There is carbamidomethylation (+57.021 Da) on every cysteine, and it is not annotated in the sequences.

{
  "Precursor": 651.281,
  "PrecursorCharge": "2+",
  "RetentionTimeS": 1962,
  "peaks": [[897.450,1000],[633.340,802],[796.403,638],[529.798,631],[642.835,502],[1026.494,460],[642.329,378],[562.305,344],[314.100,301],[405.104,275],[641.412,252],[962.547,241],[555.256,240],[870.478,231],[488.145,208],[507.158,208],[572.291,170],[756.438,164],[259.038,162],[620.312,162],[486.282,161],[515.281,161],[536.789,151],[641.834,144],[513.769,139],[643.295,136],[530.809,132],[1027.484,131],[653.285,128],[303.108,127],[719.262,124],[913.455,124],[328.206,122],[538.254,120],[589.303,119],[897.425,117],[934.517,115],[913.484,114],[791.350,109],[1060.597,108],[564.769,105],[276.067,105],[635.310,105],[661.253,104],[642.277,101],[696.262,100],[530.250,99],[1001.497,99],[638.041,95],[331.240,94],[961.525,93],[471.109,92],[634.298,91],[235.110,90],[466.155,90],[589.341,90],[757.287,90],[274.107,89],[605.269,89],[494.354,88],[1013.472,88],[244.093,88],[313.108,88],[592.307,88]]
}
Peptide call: DCETYACAIAK
Confidence in the match: 0.99
Elemental formula: C53H84N14O20S2
Explained intensity: 33%
Precursor neutral mass: 1300.547 Da
Explained peaks:
y8 897.450
y6 633.340
y7 796.403
y9 1026.494
y5 562.305
b3 405.104
b4-H2O 488.145
b2 276.067
parent-H2O++ 642.277
y3 331.240

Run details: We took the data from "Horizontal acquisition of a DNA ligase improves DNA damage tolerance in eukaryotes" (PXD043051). The sample is from Adineta vaga. Conditions of this sample: material: whole animal soluble protein extract. The peptides come from proteins digested with trypsin. MS/MS acquired on timsTOF Pro.